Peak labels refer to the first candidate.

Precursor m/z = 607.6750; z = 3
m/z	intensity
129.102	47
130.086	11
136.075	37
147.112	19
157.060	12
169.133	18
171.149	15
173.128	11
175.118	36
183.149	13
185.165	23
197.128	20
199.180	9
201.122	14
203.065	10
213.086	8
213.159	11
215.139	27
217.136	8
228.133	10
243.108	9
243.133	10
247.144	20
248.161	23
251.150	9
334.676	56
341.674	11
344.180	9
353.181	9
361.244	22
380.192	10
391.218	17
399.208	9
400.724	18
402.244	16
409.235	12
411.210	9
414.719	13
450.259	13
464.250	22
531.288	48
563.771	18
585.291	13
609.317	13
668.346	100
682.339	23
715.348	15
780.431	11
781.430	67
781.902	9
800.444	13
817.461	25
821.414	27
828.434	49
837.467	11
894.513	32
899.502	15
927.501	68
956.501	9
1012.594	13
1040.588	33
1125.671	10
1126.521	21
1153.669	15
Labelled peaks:
| m/z | ion |
|---|---|
| 175.118 | y_1 +R |
| 402.244 | y_3 +NI |
| 531.288 | y_4 +E |
| 668.346 | y_5 +H |
| 334.676 | y_5(2+) |
| 781.430 | y_6 +I |
| 391.218 | y_6(2+) |
| 894.513 | y_7 +I |
| 837.467 | y_14(2+) |
| 715.348 | b_6 |
| 828.434 | b_7 +L |
| 414.719 | b_7(2+) |
| 927.501 | b_8 +V |
| 464.250 | b_8(2+) |
| 1040.588 | b_9 +I |
| 1153.669 | b_10 +I |
| 780.431 | y_13-NH3(2+) |
| 217.136 | a_2 |
| 800.444 | a_7 |
| 899.502 | a_8 |
| 1012.594 | a_9 |
| 1125.671 | a_10 |
| 185.165 | internal-LV-CO |
| 213.159 | internal-LV |
| 228.133 | internal-NI |
| 251.150 | internal-IH |
| 380.192 | internal-IHE |
Candidates, best first:
1) FPNREALVIIHENIR - high
PTMs: none; Formula: C82H133N25O22; Precursor mass error: -1.4 ppm; Matched intensity: 55%

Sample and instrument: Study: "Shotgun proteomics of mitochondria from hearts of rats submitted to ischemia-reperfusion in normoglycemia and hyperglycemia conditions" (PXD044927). In terms of species, the sample is from Rattus norvegicus. Sample conditions: material: cardiac mitochondria; treatment: ex vivo ischemia-reperfusion; medium: hyperglycemic Krebs-Henseleit buffer. Enzyme: trypsin. Mass spectrometer: Q Exactive HF.